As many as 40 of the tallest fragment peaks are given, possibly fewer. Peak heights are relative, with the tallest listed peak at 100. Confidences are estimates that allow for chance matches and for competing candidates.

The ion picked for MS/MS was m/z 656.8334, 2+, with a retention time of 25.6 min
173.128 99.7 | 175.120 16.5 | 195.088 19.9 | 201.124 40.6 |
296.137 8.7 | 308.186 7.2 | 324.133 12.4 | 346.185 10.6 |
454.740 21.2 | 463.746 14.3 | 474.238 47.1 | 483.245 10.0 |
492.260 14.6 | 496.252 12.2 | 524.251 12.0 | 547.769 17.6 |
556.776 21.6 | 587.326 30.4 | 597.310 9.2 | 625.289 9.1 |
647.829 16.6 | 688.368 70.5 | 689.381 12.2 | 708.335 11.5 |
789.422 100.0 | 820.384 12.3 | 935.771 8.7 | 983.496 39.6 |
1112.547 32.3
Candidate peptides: {"TVEGHTTIGAGNR": "99%"}
Modified residues: none
Formula: C53H89N19O20
Calculated monoisotopic mass: 1311.6531 Da
Matched intensity: 95%
Cleavage: one end was not made by the enzyme
Order not fixed by the main ion series: T1-V2, G9-A10, G11-N12
Marked peaks:
173.128: a2
175.120: y1
195.088: int. GH
201.124: b2
296.137: int. GHT
324.133: int. EGH
346.185: y3
454.740: y9-H2O++
463.746: y9++
474.238: y5
483.245: y10-H2O++
492.260: y10++
496.252: a5
524.251: b5
547.769: y11-H2O++
556.776: y11++
587.326: y6
597.310: y12-H2O++
625.289: b6
647.829: p-H2O++
688.368: y7
708.335: b7-H2O
789.422: y8
983.496: y10
1112.547: y11

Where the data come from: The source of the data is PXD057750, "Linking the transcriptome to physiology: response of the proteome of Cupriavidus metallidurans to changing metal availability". Source organism: Cupriavidus metallidurans CH34. Sample details: medium: Tris-buffered mineral salt medium with sodium gluconate. Protein cleavage by trypsin. Fragmentation by HCD; spectra measured on Orbitrap Exploris 480.